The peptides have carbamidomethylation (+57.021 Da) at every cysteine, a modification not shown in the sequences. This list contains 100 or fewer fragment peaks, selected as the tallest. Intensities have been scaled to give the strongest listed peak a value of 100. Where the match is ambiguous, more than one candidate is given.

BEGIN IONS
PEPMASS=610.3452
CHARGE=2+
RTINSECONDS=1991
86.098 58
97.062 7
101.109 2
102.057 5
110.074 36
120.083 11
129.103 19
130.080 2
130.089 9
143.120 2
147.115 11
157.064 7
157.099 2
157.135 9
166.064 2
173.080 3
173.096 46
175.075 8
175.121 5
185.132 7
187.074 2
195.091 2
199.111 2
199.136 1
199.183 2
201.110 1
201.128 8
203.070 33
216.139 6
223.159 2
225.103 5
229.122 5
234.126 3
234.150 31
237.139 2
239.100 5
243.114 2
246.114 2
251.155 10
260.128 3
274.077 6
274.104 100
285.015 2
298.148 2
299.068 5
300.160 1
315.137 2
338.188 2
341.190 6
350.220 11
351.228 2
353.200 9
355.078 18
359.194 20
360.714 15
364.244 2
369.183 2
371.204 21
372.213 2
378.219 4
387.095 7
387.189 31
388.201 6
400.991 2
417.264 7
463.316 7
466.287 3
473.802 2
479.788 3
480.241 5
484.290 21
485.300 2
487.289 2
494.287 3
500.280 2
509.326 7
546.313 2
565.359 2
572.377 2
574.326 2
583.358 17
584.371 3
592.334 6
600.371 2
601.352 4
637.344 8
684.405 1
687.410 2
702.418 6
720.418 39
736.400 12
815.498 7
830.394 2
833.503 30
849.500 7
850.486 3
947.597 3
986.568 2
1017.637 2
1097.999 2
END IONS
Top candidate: SDAIIHVLHSK
Match confidence: very strong, 99%
Elemental formula: C54H90N16O16 | Calculated monoisotopic mass: 1218.6721 Da | Precursor mass error: +3.1 ppm | Matched intensity: 54% | Bonds covered: 8 of 10 | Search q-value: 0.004 | Source protein: Myoglobin (MB, P68082) | Precursor neutral mass: 1218.676 Da
Ions assigned: 86.098 is L/I immonium, 101.109 is K immonium, 110.074 is H immonium, 129.103 is y1-H2O, 147.115 is y1, 175.075 is a2, 187.074 is internal-DA, 216.139 is y2-H2O, 274.104 is b3, 350.220 is internal-IHV, 359.194 is a4, 360.714 is y6++, 369.183 is b4-H2O, 371.204 is y3, 387.189 is b4, 473.802 is y8++, 484.290 is y4, 500.280 is b5, 583.358 is y5, 702.418 is y6-H2O, 720.418 is y6, 736.400 is b7, 815.498 is y7-H2O, 833.503 is y7, 1017.637 is y9

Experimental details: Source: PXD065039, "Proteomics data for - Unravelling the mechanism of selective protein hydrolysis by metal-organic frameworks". The sample derives from Bos taurus. The peptides result from digestion with trypsin. Instrument: Q Exactive HF.